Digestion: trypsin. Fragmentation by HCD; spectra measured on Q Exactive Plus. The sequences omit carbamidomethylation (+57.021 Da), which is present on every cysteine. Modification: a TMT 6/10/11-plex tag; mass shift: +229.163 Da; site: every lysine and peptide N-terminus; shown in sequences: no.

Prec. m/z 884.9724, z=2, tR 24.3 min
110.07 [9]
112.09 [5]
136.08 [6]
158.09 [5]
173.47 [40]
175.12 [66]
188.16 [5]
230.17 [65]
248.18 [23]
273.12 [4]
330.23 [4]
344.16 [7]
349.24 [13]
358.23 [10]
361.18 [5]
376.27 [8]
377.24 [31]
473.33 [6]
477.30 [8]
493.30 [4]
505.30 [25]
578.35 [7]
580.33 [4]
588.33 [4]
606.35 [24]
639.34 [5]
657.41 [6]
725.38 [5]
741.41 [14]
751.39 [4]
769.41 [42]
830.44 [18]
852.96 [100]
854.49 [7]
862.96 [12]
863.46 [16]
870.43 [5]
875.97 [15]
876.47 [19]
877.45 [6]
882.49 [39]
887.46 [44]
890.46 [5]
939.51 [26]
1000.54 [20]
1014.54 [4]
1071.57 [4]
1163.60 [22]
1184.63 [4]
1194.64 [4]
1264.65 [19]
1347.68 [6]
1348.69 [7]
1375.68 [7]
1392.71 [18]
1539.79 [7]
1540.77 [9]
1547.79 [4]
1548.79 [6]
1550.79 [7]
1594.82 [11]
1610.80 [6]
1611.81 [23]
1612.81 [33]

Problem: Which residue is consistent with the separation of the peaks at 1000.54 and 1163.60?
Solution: The gap is 163.06, which matches tyrosine (Y), residue mass 163.06.

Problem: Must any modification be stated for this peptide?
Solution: No, none.

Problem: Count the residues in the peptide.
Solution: A total of 14 residues.

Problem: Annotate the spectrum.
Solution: 175.12 is y1 +R, 361.18 is y3 +AD, 830.44 is y8, 887.46 is y9 +G, 1000.54 is y10 +I, 1163.60 is y11 +Y, 1264.65 is y12 +T, 1392.71 is y13 +Q, 377.24 is b1 +F, 505.30 is b2 +Q, 606.35 is b3 +T, 769.41 is b4 +Y, 882.49 is b5 +I, 939.51 is b6 +G, 1194.64 is b9 +PGT, 1594.82 is b13, 158.09 is y1-NH3, 273.12 is y2-NH3, 344.16 is y3-NH3, 870.43 is y9-NH3, 1375.68 is y13-NH3, 588.33 is b3-H2O, 751.39 is b4-H2O, 349.24 is a1, 477.30 is a2, 578.35 is a3, 741.41 is a4, 854.49 is a5, 875.97 is precursor-H2O(2+), 876.47 is precursor-NH3(2+), 112.09 is imm R-NH3, 136.08 is imm Y, 230.17 is whole tag

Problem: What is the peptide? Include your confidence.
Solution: FQTYIGPGTTIADR 0.99